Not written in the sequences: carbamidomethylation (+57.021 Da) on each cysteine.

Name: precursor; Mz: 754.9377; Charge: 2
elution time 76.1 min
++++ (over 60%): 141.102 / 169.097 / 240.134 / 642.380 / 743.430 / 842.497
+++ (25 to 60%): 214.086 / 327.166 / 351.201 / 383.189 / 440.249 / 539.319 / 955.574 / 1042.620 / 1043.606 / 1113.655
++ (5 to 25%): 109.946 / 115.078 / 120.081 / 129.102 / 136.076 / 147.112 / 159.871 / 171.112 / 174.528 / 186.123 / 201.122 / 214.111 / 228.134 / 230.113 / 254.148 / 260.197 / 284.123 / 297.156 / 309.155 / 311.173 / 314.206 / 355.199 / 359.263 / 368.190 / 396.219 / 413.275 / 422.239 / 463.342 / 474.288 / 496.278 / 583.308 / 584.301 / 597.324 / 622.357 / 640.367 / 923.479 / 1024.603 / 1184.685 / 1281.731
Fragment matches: y1-H2O+ at 129.102; y1+ at 147.112; b3+ at 228.134; int AAS at 230.113; int PAA at 240.134; int GVP at 254.148; y2+ at 260.197; int PAD at 284.123; int LVT at 314.206; int PAAS at 327.166; y3+ at 359.263; int PADV at 383.189; b5+ at 396.219; int PAASL at 440.249; y4+ at 474.288; int PADVI at 496.278; int PAASLV at 539.319; y6+ at 642.380; y7+ at 743.430; y8+ at 842.497; y9+ at 955.574; y10-H2O+ at 1024.603; y10+ at 1042.620; y11+ at 1113.655; y12+ at 1184.685; y13+ at 1281.731
Top candidate: AGVPAASLVTPADVIK [0.99]
Mods: none; Elemental formula: C68H117N17O21; Theoretical neutral mass: 1507.8610 Da; Backbone bonds with an ion: 12 of 15; Precursor neutral mass: 1507.861 Da; Termini: one end was not made by the enzyme; Order taken from the database: A1-V3, P11-A12

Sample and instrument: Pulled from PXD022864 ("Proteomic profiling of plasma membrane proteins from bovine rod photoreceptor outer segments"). Species in the dataset: Bos taurus and Mus musculus. The sample: material: retina serial section; section number: 3. The protein sample was treated with trypsin for digestion. Run on Q Exactive HF, fragmented with HCD.